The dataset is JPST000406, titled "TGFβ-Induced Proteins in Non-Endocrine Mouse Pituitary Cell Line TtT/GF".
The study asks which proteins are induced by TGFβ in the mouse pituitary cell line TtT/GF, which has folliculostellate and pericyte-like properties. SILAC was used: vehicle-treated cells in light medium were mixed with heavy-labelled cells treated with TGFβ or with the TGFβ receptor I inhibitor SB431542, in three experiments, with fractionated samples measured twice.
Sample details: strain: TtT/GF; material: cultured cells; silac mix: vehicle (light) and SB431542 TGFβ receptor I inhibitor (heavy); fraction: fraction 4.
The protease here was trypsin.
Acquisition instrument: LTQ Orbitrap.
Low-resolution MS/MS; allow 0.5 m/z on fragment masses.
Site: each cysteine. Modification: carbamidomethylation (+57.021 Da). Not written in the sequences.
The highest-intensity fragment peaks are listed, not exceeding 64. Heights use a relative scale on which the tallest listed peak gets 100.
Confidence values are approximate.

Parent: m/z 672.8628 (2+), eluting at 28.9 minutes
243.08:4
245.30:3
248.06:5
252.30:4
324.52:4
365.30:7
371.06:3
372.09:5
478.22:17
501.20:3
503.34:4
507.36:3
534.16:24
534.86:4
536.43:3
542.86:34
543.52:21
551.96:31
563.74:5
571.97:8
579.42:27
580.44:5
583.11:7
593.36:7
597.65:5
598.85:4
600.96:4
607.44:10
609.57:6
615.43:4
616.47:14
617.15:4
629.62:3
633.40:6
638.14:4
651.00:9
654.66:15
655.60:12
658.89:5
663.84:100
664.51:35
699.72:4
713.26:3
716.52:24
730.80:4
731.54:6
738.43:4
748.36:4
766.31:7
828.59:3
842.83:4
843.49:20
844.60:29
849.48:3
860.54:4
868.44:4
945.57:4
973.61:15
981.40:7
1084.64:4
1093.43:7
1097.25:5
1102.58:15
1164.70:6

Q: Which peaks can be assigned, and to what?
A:
252.30 → y2
365.30 → y3
579.42 → y5
716.52 → y6
844.60 → y7
973.61 → y8
1102.58 → y9
551.96 → y9++
616.47 → y10++
243.08 → b2
501.20 → b4
766.31 → b6
1164.70 → b10
1084.64 → y9-H2O
542.86 → y9-H2O++
607.44 → y10-H2O++
748.36 → b6-H2O
849.48 → b7-H2O
478.22 → y4 or y8-H2O++
663.84 → precursor-H2O++
580.44 → y5 13C

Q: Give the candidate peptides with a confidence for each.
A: LEEEQHTLLAR[+6.0201]
Probability: 0.99

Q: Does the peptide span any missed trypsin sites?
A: None were missed.

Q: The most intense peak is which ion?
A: The peak at m/z 663.84 comes from precursor-H2O++, that is, the whole peptide after loss of water.

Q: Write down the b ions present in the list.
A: b2, b4, b6 and b10.